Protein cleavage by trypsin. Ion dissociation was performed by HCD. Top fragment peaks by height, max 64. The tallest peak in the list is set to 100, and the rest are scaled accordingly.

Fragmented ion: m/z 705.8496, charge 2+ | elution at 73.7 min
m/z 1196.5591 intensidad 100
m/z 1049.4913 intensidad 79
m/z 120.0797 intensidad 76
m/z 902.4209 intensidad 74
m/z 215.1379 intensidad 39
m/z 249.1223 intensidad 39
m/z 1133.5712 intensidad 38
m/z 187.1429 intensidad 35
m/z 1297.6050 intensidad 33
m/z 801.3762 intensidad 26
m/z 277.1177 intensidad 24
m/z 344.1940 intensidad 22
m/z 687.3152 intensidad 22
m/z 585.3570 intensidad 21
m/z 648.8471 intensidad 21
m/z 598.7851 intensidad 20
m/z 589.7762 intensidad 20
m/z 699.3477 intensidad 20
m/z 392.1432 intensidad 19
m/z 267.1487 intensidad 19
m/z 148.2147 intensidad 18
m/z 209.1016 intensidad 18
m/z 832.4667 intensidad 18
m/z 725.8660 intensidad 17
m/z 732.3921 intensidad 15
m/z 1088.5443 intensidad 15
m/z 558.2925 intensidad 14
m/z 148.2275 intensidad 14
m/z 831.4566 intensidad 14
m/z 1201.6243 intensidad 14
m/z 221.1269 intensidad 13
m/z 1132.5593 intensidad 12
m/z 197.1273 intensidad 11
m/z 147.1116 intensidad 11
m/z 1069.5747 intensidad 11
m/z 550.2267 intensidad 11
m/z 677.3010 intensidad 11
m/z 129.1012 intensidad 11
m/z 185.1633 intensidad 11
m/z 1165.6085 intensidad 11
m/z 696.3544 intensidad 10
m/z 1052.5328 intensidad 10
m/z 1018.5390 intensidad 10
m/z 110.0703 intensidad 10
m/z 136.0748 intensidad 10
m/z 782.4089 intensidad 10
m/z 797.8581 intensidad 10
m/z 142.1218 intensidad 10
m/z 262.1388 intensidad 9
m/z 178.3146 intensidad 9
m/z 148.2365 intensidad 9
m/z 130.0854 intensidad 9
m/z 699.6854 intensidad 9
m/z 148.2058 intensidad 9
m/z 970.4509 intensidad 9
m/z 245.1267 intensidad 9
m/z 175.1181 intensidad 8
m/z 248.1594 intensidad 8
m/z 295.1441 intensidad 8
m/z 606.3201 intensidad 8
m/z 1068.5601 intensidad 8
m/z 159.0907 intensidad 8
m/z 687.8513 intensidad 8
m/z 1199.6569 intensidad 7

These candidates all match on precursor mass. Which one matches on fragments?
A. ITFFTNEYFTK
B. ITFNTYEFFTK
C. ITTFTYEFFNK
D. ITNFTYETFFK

Answer A: ITFFTNEYFTK. Totals of matched b and y ions: 10 for A, 7 for B, 5 for C and 6 for D.

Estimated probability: 99%
Annotated peaks:
1196.56  y9
1049.49  y8
120.08  immonium F
902.42  y7
215.14  b2
249.12  int(TF)
187.14  a2
1297.61  y10
801.38  y6
344.19  b3-18
598.79  y9^2+
589.78  y9-18^2+
267.15  int(FF-28)
558.29  y4
221.13  int(TF-28)
197.13  b2-18
147.11  y1
129.10  y1-18
136.07  immonium Y
130.09  y1-17
248.16  y2
295.14  int(FF)